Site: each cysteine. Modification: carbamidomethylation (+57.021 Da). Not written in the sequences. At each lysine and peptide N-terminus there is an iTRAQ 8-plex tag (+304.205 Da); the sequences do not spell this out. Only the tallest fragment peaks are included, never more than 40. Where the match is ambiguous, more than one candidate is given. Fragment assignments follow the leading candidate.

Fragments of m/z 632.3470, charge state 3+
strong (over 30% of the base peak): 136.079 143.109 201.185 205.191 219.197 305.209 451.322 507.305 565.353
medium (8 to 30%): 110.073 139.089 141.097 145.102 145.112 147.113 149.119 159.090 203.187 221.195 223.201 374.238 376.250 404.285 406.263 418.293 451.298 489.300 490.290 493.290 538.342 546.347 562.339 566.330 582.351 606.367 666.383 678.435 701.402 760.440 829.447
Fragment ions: {"451.32": "y1", "493.29": "b2", "606.37": "b3"}
Best candidate: STLM(ox)DTLFNTK 90%
Elemental formula: C69[13C]14H139N19[15N]2O26S; Calculated monoisotopic mass: 1894.0331 Da; Precursor error: -7.4 ppm; Explained intensity: 11%; Bond coverage: 3 of 10; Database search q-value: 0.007; Measured neutral mass: 1894.019 Da

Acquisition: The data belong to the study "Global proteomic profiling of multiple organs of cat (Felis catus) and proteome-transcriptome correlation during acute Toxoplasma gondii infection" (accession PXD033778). Organism: Felis catus. Conditions of this sample: time: 7 days post-infection. The enzyme used for digestion was trypsin. The experiment used TripleTOF 5600 as its mass spectrometer.